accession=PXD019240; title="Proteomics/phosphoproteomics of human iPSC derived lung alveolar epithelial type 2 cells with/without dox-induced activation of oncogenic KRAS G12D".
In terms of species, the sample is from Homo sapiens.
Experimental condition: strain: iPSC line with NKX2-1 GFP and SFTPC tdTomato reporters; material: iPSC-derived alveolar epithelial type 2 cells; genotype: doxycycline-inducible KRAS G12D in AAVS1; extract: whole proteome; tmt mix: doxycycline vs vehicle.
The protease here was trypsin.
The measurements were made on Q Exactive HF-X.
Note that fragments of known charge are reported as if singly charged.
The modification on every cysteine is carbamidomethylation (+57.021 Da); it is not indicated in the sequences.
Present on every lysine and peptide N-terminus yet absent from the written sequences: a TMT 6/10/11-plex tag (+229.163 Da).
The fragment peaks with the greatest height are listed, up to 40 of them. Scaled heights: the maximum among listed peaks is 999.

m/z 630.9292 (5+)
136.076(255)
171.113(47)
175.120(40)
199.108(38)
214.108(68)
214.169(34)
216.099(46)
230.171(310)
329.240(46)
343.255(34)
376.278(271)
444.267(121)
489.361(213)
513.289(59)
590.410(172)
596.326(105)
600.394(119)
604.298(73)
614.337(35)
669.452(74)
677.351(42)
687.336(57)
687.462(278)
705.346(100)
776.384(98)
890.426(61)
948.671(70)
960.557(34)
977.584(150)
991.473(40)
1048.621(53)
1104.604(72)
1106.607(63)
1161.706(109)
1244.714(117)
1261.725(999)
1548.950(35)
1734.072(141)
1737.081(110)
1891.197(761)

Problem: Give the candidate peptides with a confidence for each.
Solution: VDCTANTNTCNKYGVSGYPTLK
Chance of being right: 99%
Also possible: n/a

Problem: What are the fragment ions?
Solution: Imm-Y (136.076); whole tag (230.171); b1 (329.240); y1 (376.278); b2 (444.267); y2 (489.361); y3 (590.410); b3 (604.298); y4-H2O (669.452); a4 (677.351); b4-H2O (687.336); y4 (687.462); b4 (705.346); b5 (776.384); b6 (890.426); b7 (991.473)